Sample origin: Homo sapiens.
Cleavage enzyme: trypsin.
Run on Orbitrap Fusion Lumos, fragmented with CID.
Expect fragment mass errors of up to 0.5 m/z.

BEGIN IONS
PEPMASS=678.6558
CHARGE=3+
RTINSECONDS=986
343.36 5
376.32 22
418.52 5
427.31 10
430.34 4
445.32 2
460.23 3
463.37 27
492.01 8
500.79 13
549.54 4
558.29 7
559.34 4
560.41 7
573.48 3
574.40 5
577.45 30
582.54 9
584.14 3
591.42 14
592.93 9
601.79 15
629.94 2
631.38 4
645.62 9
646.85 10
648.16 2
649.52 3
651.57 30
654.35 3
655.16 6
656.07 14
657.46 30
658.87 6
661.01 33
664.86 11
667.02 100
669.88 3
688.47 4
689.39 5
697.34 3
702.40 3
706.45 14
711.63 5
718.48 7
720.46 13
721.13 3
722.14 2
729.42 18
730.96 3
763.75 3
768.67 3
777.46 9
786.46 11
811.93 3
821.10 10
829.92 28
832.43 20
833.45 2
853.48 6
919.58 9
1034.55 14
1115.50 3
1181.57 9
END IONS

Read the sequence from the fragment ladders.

Neutral precursor mass: 2032.946 Da, from m/z 678.6558 at charge 3+.

y ions in order from the C-terminus, measured from water plus a proton (19.018):
y1 376.32: +357.30 = K(+229.16)
y2 463.37: +87.05 = S
y3 577.45: +114.08 = N
y4 706.45: +129.00 = E
y5 853.48: +147.03 = possibly F, or M(+15.99)
y7 1115.50: +262.02 = a mass that would fit D + F, or D + M(+15.99), or M + M, or V + Y
MH+ exceeds the last y ion by 918.45, corresponding to an open gap

For the b series, read from the N-terminus and start from a proton (1.007):
b1 343.36: +342.35 = L/I with the terminal +229.16
b2 430.34: +86.98 = S
b4 574.40: +144.06 = a mass that would fit G + S
b5 631.38: +56.98 = G
b6 718.48: +87.10 = S
b7 832.43: +113.95 = N
b8 919.58: +87.15 = S
b9 1034.55: +114.97 = D
b10 1181.57: +147.02 = possibly F, or M(+15.99)

These steps get as far as (+229.16)-LS<gap 144.06>GSNSD<gap 147.02><gap 147.03>ENSK(+229.16), leaving the gaps open. I and L are not distinguished.

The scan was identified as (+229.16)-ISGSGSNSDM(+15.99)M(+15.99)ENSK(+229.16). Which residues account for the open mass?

The gap of 144.06 is GS, calculated 144.053.
The gap of 147.02 is M(+15.99), calculated 147.035.
The gap of 147.03 is M(+15.99), calculated 147.035.
The peptide's calculated mass is 2032.945 Da.

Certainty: confident, 99%
Labelled peaks: 343.36 is b1; 376.32 is y1; 427.31 is y5(2+); 430.34 is b2; 445.32 is y2-H2O; 463.37 is y2; 500.79 is y6(2+); 558.29 is y7(2+); 560.41 is y3-NH3; 574.40 is b4; 577.45 is y3; 582.54 is b10-H2O(2+); 591.42 is b10(2+); 592.93 is y8-H2O(2+); 601.79 is y8(2+); 631.38 is b5; 656.07 is b11-H2O(2+); 658.87 is y9(2+); 664.86 is b11(2+); 688.47 is y4-H2O; 689.39 is y4-NH3; 702.40 is y10(2+); 706.45 is y4; 718.48 is b6; 720.46 is b12-H2O(2+); 729.42 is b12(2+); 730.96 is y11(2+); 777.46 is b13-H2O(2+); 786.46 is b13(2+); 821.10 is b14-H2O(2+); 829.92 is b14(2+); 832.43 is b7; 833.45 is b7 isotope; 853.48 is y5; 919.58 is b8; 1034.55 is b9; 1115.50 is y7; 1181.57 is b10